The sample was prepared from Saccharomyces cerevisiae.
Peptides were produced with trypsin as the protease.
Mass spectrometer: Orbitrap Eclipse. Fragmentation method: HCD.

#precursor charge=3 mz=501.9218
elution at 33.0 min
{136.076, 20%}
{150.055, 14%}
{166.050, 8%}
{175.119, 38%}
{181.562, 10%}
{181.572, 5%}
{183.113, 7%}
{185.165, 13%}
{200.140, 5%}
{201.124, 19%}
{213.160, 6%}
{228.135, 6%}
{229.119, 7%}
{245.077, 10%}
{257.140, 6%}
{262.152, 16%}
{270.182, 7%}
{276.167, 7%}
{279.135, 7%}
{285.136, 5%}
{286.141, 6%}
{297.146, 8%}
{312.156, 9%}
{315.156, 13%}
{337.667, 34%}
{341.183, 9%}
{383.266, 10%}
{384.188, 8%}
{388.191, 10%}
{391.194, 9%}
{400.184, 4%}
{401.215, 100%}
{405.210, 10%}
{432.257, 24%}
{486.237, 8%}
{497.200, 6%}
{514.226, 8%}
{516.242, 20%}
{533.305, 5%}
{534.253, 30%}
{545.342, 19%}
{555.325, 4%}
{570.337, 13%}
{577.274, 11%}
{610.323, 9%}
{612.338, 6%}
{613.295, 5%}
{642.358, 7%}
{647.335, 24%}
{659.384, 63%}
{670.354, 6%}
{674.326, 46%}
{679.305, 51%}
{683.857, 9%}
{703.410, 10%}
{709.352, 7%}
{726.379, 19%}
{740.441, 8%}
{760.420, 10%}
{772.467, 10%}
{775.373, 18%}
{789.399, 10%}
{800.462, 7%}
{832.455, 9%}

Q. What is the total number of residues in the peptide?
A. Its length is 12 residues.

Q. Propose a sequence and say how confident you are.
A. IVK[+42.0106]DNNVYDPER (0.98)

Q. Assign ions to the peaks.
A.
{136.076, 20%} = Imm-Y
{150.055, 14%} = ?
{166.050, 8%} = ?
{175.119, 38%} = y1
{181.562, 10%} = ?
{181.572, 5%} = ?
{183.113, 7%} = ?
{185.165, 13%} = a2
{200.140, 5%} = ?
{201.124, 19%} = ?
{213.160, 6%} = b2
{228.135, 6%} = ?
{229.119, 7%} = ?
{245.077, 10%} = ?
{257.140, 6%} = ?
{262.152, 16%} = ?
{270.182, 7%} = ?
{276.167, 7%} = ?
{279.135, 7%} = ?
{285.136, 5%} = ?
{286.141, 6%} = ?
{297.146, 8%} = ?
{312.156, 9%} = ?
{315.156, 13%} = ?
{337.667, 34%} = ?
{341.183, 9%} = ?
{383.266, 10%} = b3
{384.188, 8%} = y3-NH3
{388.191, 10%} = ?
{391.194, 9%} = ?
{400.184, 4%} = int. K[+42.0106]DN
{401.215, 100%} = y3
{405.210, 10%} = ?
{432.257, 24%} = ?
{486.237, 8%} = ?
{497.200, 6%} = ?
{514.226, 8%} = int. K[+42.0106]DNN
{516.242, 20%} = y4
{533.305, 5%} = ?
{534.253, 30%} = ?
{545.342, 19%} = ?
{555.325, 4%} = ?
{570.337, 13%} = ?
{577.274, 11%} = ?
{610.323, 9%} = ?
{612.338, 6%} = b5
{613.295, 5%} = ?
{642.358, 7%} = ?
{647.335, 24%} = ?
{659.384, 63%} = ?
{670.354, 6%} = ?
{674.326, 46%} = ?
{679.305, 51%} = y5
{683.857, 9%} = ?
{703.410, 10%} = ?
{709.352, 7%} = b6-NH3
{726.379, 19%} = b6
{740.441, 8%} = ?
{760.420, 10%} = ?
{772.467, 10%} = ?
{775.373, 18%} = ?
{789.399, 10%} = ?
{800.462, 7%} = ?
{832.455, 9%} = ?
Likely also present: EVTPWSER/2 at m/z 502.25, with b2 (229.12) | y3 (391.19) | y4 (577.27) | b5 (613.30) | y5 (674.33) | y6 (775.37)